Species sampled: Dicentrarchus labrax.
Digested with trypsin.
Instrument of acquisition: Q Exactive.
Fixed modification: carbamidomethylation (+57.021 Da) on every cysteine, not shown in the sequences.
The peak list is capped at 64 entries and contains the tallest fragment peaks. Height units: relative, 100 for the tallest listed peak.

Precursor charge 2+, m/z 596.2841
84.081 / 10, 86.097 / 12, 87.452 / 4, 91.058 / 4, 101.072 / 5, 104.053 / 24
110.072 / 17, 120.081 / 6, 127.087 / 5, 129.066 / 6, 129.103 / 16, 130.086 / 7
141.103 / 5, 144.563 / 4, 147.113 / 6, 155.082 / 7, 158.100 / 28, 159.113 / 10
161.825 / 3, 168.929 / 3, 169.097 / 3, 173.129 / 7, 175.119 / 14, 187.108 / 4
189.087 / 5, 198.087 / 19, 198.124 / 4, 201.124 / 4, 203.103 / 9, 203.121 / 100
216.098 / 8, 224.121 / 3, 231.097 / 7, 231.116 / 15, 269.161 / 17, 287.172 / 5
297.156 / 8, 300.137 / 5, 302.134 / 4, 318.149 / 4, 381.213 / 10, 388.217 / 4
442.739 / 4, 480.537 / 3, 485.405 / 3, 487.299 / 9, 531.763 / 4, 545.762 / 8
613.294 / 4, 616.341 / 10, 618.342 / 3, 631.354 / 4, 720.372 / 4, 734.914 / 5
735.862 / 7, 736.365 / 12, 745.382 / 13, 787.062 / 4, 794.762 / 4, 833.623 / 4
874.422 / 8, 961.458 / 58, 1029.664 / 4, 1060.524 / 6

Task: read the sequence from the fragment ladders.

The neutral mass is 1190.554 Da for the 2+ precursor at m/z 596.2841.

The y ions, taken from the C-terminus, build up from water plus a proton (19.018):
y1 175.119: +156.101 = R
y ion 487.299: +312.180 = residues left unassigned
y ion 616.341: +129.042 = E
y ion 745.382: +129.041 = E
y ion 874.422: +129.040 = E
y ion 961.458: +87.036 = S
y ion 1060.524: +99.066 = V
From the last y ion to the intact peptide (MH+): 131.04 = M

b series (read from the N-terminus; start 1.007, a proton):
b2 231.116: +230.109 = perhaps E + T, or M + V (order unknown)
b3 318.149: +87.033 = S

Result: MVSEEE{312.180}R, incomplete where a mass is shown.

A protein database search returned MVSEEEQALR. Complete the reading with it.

Gap 312.180 -> QAL (312.180)
Peptide mass: 1190.560 Da (calculated).

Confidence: probable
Peak identities: 86.097 (L/I immonium), 101.072 (Q immonium), 104.053 (M immonium), 159.113 (internal VS-CO), 169.097 (internal VS-H2O), 175.119 (y1), 187.108 (internal VS), 203.121 (a2), 231.116 (b2), 300.137 (b3-H2O), 318.149 (b3), 487.299 (y4), 616.341 (y5), 745.382 (y6), 874.422 (y7), 961.458 (y8), 1060.524 (y9)